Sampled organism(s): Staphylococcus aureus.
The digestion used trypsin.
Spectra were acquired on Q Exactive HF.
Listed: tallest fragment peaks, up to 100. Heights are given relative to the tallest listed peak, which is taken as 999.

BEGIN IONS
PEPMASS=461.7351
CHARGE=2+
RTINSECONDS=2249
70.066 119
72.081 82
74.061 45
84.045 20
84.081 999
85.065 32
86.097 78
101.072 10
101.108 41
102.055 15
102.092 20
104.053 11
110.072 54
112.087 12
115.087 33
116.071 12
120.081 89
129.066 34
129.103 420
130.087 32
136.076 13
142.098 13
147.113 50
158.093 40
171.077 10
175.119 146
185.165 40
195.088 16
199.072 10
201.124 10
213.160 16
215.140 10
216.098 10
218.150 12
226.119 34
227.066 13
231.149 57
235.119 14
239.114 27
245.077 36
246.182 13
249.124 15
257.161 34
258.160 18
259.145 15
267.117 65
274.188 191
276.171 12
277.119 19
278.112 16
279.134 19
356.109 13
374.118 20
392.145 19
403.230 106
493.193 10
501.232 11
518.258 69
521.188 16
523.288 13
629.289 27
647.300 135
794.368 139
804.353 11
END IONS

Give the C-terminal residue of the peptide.
R, arginine.

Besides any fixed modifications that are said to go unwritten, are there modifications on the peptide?
Nope.

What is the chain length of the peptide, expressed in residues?
The peptide is 7 residues long.

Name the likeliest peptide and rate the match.
KFEDEVR - very strong

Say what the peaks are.
72.081 (V immonium), 84.045 (E-H2O immonium), 84.081 (K-NH3 immonium), 101.108 (a1), 102.055 (E immonium), 112.087 (R-NH3 immonium), 120.081 (F immonium), 158.093 (y1-NH3), 175.119 (y1), 257.161 (y2-NH3), 258.160 (b2-H2O), 259.145 (b2-NH3), 274.188 (y2), 276.171 (b2), 356.109 (int. EDE-H2O), 374.118 (int. EDE), 392.145 (int. FED), 403.230 (y3), 501.232 (y4-NH3), 518.258 (y4), 521.188 (int. FEDE), 629.289 (y5-H2O), 647.300 (y5), 794.368 (y6)

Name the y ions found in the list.
y1, y2, y3, y4, y5 and y6.

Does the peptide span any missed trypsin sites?
Yes: after K1 (1 in all).

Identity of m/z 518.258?
m/z 518.258 is labelled y4, which refers to the last 4 residues (DEVR), charge 1+.